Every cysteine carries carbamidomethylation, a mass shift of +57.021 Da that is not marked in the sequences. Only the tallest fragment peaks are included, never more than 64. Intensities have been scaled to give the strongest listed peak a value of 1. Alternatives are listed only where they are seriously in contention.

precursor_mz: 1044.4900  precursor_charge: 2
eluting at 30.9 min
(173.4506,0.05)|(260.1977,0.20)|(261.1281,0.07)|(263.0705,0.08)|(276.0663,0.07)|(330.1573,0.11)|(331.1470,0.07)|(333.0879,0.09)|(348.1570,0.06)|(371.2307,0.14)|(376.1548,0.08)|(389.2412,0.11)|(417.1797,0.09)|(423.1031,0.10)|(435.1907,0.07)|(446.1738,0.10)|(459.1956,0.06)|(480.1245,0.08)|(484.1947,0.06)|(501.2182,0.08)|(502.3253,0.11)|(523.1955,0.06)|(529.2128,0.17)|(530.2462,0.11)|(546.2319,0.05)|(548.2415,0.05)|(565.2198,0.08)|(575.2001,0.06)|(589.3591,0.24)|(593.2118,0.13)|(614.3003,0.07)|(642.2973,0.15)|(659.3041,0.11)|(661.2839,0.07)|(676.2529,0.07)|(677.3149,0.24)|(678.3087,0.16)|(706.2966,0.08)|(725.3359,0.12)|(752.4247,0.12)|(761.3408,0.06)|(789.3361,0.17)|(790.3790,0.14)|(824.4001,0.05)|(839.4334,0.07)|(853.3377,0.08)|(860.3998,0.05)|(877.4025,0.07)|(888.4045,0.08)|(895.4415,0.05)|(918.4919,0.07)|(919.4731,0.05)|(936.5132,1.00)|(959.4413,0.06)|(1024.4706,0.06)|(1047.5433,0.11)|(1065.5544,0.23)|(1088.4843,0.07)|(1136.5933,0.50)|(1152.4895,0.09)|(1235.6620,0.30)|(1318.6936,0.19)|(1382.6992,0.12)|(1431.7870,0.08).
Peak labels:
y2 +LK: 260.1977
y3 +E: 389.2412
y4 +L: 502.3253
y5 +S: 589.3591
y6 +Y: 752.4247
y8 +PS: 936.5132
y9 +E: 1065.5544
y10 +A: 1136.5933
y11 +V: 1235.6620
y12 +M[Oxidation]: 1382.6992
y16 2+: 959.4413
b3 +LGC: 331.1470
b4 +D: 446.1738
b5 +M[Oxidation]: 593.2118
b6 +L: 706.2966
b7 +M[Oxidation]: 853.3377
b10 +VAE: 1152.4895
y3-H2O: 371.2307
y8-H2O: 918.4919
y8-NH3: 919.4731
y9-H2O: 1047.5433
y12-CH4SO: 1318.6936
y13-CH4SO: 1431.7870
b5-CH4SO: 529.2128
b5-H2O: 575.2001
b6-CH4SO: 642.2973
b7-CH4SO: 789.3361
b8-CH4SO: 888.4045
b10-CH4SO: 1088.4843
a5: 565.2198
int. M[Oxidation]L: 261.1281
int. DM[Oxidation]: 263.0705
int. CD: 276.0663
int. GCD: 333.0879
int. PSY: 348.1570
int. DM[Oxidation]L: 376.1548
int. CDM[Oxidation]: 423.1031
int. PSYS: 435.1907
int. GCDM[Oxidation]: 480.1245
int. DM[Oxidation]LM[Oxidation]: 523.1955
int. PSYSLE: 677.3149
Matches:
1. LGCDM[Oxidation]LM[Oxidation]VAEPSYSLELK, probability 0.99
Modifications: oxidation on M5 and oxidation on M7
Elemental formula: C89H146N20O31S3
Theoretical neutral mass: 2086.9625 Da
Explained intensity: 77%
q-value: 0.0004
Protein: ABC transporter, solute-binding protein (HMPREF0397_0121, D5RA86)
Location: 93-110
Residues the ladder does not order: L1-G2, P11-S12, L17-K18

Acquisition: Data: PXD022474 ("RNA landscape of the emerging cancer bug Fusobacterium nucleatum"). The sample under study is from Fusobacterium nucleatum subsp. nucleatum ATCC 23726. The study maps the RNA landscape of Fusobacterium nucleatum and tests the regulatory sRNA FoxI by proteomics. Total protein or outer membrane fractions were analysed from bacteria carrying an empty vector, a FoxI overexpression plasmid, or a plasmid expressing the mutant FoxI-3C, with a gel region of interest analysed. Recorded for this sample: strain: ATCC 23726. Cleaved with trypsin. Instrument used: Orbitrap Fusion. Fragmentation used: HCD.